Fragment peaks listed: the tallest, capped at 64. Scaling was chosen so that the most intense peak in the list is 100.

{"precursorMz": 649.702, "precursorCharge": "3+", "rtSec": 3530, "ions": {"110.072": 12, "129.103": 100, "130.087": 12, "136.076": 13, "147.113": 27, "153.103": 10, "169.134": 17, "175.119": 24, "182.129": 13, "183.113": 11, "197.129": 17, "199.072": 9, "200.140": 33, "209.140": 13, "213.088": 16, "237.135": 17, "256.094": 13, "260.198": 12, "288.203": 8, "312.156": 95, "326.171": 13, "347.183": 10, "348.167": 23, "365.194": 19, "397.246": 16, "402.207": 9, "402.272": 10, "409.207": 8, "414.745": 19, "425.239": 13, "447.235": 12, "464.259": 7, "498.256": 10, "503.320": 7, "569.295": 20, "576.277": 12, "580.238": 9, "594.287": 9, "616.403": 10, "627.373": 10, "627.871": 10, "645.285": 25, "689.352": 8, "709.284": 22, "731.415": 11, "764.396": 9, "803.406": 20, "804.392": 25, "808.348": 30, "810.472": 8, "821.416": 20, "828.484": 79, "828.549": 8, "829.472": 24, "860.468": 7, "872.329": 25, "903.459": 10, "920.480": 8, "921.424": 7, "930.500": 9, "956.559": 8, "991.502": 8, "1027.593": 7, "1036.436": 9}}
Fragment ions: 147.113 y1 | 260.198 y2 | 402.272 y4 | 503.320 y5 | 616.403 y6 | 828.484 y8 | 414.745 y8^2 | 365.194 b3 | 464.259 b4 | 821.416 b7 | 920.480 b8 | 129.103 y1-H2O | 130.087 y1-NH3 | 810.472 y8-H2O | 347.183 b3-H2O | 348.167 b3-NH3 | 447.235 b4-NH3 | 576.277 b5-NH3 | 689.352 b6-NH3 | 803.406 b7-H2O | 804.392 b7-NH3 | 402.207 b7-H2O^2 | 903.459 b8-NH3 | 200.140 a2 | 326.171 int(PDL) | 498.256 int(PDLTA) | 569.295 int(PDLTAA) | 110.072 H immonium
Proposed peptides:
1) QVHVELDVAKPDLTAALK (near certain)
Modified residues: none
Stretches of unproven order: Q1-H3, E5-D7, A9-K10, P11-D12

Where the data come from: Sampled organism(s): Homo sapiens. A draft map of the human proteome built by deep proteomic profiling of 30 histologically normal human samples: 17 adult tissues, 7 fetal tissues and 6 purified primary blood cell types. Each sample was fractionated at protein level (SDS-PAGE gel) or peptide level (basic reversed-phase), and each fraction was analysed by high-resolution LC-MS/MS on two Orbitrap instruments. The sample: clinical group: histologically normal; time: adult; material: spinal cord; extract: SDS-PAGE gel protein fractionation; method: gel fractionation, LTQ Orbitrap Elite; fraction: 15. Fragment ions were generated by HCD.